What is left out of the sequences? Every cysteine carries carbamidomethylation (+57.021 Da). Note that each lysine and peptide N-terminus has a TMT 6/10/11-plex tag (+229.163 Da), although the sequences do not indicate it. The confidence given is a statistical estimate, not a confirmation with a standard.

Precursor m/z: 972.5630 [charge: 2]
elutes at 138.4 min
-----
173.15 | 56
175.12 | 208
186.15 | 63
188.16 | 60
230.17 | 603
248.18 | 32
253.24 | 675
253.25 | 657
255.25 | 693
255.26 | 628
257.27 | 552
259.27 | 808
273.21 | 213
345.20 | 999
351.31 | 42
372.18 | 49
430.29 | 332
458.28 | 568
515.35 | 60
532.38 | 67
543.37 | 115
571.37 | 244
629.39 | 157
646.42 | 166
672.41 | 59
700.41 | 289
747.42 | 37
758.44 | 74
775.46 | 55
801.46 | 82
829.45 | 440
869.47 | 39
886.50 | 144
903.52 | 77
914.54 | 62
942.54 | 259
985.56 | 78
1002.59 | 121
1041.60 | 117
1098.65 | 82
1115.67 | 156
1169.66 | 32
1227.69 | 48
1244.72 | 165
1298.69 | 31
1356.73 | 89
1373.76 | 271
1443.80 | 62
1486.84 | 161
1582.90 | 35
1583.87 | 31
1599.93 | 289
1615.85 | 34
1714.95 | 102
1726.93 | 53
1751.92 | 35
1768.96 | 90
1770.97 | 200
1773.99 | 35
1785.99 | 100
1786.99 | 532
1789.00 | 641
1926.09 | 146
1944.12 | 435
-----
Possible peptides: {"DLIEELVQENKR": 0.99}
Modified residues: only the fixed ones
Elemental formula: C79[13C]8H148N20[15N]2O27
Mass error: +1.1 ppm
Backbone bonds with an ion: 11 of 11
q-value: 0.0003
Protein: Vitellogenin (MGAL_10B083961, A0A8B6F3S5)
Position in protein: 1345-1356
Species: Mytilus galloprovincialis
Observed mass: 1943.111 Da
Marked peaks:
y1 175.12
y2 532.38
y3 646.42
y4 775.46
y5 903.52
y6 1002.59
y7 1115.67
y8 1244.72
y9 1373.76
y10 1486.84
y11 1599.93
b1 345.20
b2 458.28
b3 571.37
b4 700.41
b5 829.45
b6 942.54
b7 1041.60
b8 1169.66
y2-NH3 515.35
y3-NH3 629.39
y4-NH3 758.44
y5-NH3 886.50
y6-NH3 985.56
y7-NH3 1098.65
y8-NH3 1227.69
y9-NH3 1356.73
y11-NH3 1582.90
a2 430.29
a3 543.37
a4 672.41
a5 801.46
a6 914.54
prec 1944.12
int IEE 372.18
cleaved tag 230.17

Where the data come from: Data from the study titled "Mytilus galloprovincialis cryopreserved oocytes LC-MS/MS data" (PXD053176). Sample from Mytilus galloprovincialis. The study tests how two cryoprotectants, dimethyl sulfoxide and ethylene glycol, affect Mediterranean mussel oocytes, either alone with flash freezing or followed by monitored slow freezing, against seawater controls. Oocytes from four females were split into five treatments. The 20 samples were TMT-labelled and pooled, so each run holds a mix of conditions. Sample details: material: oocytes; multiplexed conditions: seawater control, DMSO 1.5 M, ethylene glycol 1.5 M, each cryoprotectant with flash freezing or monitored slow freezing; fraction: 4. The protein sample was treated with trypsin for digestion. The measurements were made on LTQ Orbitrap Elite.